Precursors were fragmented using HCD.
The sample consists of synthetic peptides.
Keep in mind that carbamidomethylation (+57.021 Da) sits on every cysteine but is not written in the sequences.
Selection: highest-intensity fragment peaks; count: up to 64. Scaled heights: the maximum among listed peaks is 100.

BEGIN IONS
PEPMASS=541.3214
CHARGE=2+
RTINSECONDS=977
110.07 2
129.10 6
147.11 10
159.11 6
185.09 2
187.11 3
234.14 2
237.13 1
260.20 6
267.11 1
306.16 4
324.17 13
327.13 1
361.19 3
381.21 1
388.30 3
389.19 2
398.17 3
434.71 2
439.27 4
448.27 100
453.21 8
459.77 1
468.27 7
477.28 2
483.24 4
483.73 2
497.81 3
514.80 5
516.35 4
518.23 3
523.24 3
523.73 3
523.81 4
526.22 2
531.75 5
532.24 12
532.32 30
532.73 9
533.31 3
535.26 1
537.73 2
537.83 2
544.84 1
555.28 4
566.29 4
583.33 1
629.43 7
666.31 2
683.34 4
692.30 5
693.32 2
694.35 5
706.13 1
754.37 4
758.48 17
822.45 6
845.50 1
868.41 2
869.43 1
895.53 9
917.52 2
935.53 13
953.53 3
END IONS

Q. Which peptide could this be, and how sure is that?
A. SVHELQKLK, 99%

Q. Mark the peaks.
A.
* 110.07 = immonium H
* 129.10 = y1-H2O
* 147.11 = y1
* 159.11 = a2
* 187.11 = b2
* 237.13 = int(VH)
* 260.20 = y2
* 306.16 = b3-H2O
* 324.17 = b3
* 388.30 = y3
* 439.27 = y7-H2O^2+
* 448.27 = y7^2+
* 453.21 = b4
* 468.27 = b8^2+
* 497.81 = y8^2+
* 516.35 = y4
* 532.32 = prec-H2O^2+
* 566.29 = b5
* 629.43 = y5
* 694.35 = b6
* 758.48 = y6
* 822.45 = b7
* 895.53 = y7
* 917.52 = b8-H2O
* 935.53 = b8

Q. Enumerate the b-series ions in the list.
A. b2, b3, b4, b5, b6, b7 and b8.